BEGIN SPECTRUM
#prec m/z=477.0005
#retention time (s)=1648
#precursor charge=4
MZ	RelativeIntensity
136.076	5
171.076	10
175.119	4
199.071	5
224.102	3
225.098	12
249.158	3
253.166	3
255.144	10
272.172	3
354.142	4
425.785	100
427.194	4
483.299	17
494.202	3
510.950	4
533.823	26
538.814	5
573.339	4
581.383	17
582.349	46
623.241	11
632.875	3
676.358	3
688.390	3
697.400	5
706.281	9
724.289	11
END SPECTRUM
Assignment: ESASHETPTDLRPVIPR
Chance of being right: 99%
Next best: -
Molecular formula: C81H133N25O28
Calculated mass: 1903.9752 Da
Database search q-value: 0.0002
Source protein: Protein EAP1 (EAP1, P36041)
Residues: 262-278
Residues whose order the peaks leave open: E1-S4, L11-R12, P13-I15
Peak assignments:
- 425.785: y7^2+
- 582.349: y10^2+
- 533.823: y9^2+
- 483.299: y8^2+
- 581.383: y5
- 225.098: internal-SH
- 623.241: b6-H2O
- 724.289: b7-H2O
- 255.144: y2-NH3
- 199.071: b2-H2O
- 697.400: y12^2+
- 573.339: y10-H2O^2+
- 175.119: y1
- 354.142: internal-SHE
- 510.950: y13^3+
- 632.875: y11^2+
- 688.390: y12-H2O^2+
- 272.172: y2
- 494.202: b5-H2O

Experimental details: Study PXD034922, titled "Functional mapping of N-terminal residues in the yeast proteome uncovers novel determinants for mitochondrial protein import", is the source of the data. The biological source of the sample is Saccharomyces cerevisiae. Recorded for this sample: strain: BY4741; material: cells; genotype: ARD1-protein A tagged; treatment: bait Ard1p (NatA); extract: IgG affinity purification of translating ribosomes (sel-TRAP). The digesting enzyme was trypsin. Instrument: Q Exactive, HCD.